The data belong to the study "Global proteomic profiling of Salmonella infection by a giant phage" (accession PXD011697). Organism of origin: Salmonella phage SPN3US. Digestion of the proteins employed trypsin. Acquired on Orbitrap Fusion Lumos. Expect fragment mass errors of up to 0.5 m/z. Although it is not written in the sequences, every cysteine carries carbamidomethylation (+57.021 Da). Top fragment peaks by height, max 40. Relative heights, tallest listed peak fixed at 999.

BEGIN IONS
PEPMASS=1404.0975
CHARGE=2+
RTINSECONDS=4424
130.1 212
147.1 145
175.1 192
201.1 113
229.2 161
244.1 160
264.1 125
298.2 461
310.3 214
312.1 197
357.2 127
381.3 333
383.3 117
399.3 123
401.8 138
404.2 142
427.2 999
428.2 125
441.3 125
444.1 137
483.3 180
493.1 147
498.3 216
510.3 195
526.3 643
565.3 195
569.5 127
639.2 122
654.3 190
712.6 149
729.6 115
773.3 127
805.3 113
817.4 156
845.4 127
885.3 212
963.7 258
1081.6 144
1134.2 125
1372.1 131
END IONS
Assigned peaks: 147.1 is y1 | 310.3 is y2 | 381.3 is y3 | 510.3 is y4 | 639.2 is y5 | 885.3 is y7 | 729.6 is y12^2 | 298.2 is b2 | 427.2 is b3 | 526.3 is b4 | 654.3 is b5 | 817.4 is b6 | 130.1 is y1-NH3 | 399.3 is a3 | 498.3 is a4 | 428.2 is b3 M+1
Match: [-17.0265]-QWEVQYPTGYDEDGRDM[+15.9949]VEEAYK (prob. 99%)
Calculated monoisotopic mass: 2806.1705 Da
Precursor mass error: +3.6 ppm
Explained intensity: 56%
Cleavages seen: 12 of 22
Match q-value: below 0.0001
Protein: Putative DNA-directed RNA polymerase beta' subunit (SPN3US_0035, G5DEC8)
Location: 145-167
Organism: Salmonella phage
Measured neutral mass: 2806.180 Da